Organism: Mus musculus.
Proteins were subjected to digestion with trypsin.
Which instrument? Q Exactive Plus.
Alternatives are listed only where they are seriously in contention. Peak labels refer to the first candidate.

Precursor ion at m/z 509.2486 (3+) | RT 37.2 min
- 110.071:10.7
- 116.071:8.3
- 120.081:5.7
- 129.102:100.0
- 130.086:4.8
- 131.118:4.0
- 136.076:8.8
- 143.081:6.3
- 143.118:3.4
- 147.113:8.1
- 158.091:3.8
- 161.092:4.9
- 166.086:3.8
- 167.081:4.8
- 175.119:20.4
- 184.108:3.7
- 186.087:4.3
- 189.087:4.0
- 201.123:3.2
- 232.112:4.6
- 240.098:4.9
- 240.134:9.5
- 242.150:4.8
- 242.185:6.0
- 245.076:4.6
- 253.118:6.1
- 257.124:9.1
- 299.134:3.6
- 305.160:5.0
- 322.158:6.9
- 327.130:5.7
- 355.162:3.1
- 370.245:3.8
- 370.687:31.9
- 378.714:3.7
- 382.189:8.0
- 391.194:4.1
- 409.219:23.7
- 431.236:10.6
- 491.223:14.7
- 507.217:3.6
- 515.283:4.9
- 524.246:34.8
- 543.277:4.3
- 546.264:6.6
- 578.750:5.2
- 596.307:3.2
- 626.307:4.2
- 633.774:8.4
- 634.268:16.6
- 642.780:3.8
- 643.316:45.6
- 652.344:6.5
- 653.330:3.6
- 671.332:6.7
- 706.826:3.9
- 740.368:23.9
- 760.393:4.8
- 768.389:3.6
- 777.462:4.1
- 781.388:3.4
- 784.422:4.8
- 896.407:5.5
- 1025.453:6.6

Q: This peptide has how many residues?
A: The peptide is 12 residues long.

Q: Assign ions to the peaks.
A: 175.119: y1+ +R, 409.219: y3+ +SF, 524.246: y4+ +N(deam), 652.344: y5+ +K, 781.388: y6+ +E, 391.194: y6++, 896.407: y7+ +D, 1025.453: y8+ +E, 578.750: y9++ +M, 642.780: y10++ +Q, 706.826: y11++ +K, 242.185: b2+ +LK, 370.245: b3+ +Q, 158.091: y1-NH3+, 305.160: y2-NH3+, 507.217: y4-NH3+, 382.189: y6-H2O++, 633.774: y10-H2O++, 634.268: y10-NH3++, 120.081: imm(F)

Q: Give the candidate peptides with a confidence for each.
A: LKQMEDEKN(deam)SFR
Est. probability: 0.99
Other candidates: none in contention

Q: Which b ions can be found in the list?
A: b2 and b3.

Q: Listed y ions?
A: y1, y3, y4, y5, y6, y7, y8, y9, y10 and y11.

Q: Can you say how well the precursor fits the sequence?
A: Theoretical m/z = 509.2487, thus error = -0.2 ppm.